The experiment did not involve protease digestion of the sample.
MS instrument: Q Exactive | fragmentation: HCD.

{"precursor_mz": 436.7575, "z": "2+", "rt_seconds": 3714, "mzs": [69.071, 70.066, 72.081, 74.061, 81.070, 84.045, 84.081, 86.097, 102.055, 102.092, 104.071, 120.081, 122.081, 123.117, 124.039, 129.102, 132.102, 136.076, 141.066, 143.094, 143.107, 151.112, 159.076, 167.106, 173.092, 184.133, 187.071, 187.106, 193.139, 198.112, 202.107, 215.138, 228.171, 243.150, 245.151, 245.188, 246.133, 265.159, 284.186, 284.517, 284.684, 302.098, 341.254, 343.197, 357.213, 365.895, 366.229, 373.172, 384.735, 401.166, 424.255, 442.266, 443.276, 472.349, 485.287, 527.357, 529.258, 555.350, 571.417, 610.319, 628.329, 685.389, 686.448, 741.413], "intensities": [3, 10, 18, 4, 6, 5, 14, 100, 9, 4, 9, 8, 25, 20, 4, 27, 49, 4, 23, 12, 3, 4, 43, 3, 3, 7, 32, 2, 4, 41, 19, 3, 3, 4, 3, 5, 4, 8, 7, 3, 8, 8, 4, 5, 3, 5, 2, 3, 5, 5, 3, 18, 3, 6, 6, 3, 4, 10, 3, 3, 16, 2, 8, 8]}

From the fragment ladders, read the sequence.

The 2+ precursor at m/z 436.7575 corresponds to a neutral mass of 871.500 Da.

y ladder as read from the C-terminus, with water plus a proton (19.018) as the base:
y1 132.102: +113.084 = L/I
y2 245.188: +113.086 = L/I
y4 472.349: +227.161 = maybe K + V; order not shown
y5 571.417: +99.068 = V
y6 686.448: +115.031 = D
From the end of the y ladder to the whole peptide (MH+): 186.06 = maybe W, or A + D, or E + G; order not shown

From the N-terminus, the b series, with one proton (1.007) as its origin:
b 187.071: +186.064 = maybe W, or A + D, or E + G; order not shown
b 302.098: +115.027 = D
b 401.166: +99.068 = V
b 529.258: +128.092 = K
b 628.329: +99.071 = V
b 741.413: +113.084 = L/I
From the last b ion to the whole peptide (MH+, less water): 113.08 = L/I

Sequence with mass gaps: [186.064 Da]DVKVLL. Any L could be I.

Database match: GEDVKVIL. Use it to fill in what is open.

- GE: calculated 186.064, observed 186.064
Whole peptide: calculated 871.501 Da, measured 871.500.

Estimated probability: 99%
What each peak is:
mz,ion
132.102,y1
245.188,y2
472.349,y4
571.417,y5
686.448,y6
187.071,b2
302.098,b3
401.166,b4
529.258,b5
628.329,b6
741.413,b7
610.319,b6-H2O
159.076,a2
373.172,a4
228.171,internal VK
341.254,internal KVI
343.197,internal DVK
442.266,internal DVKV
72.081,immonium V
84.045,immonium E-H2O
84.081,immonium K-NH3
86.097,immonium L/I
102.055,immonium E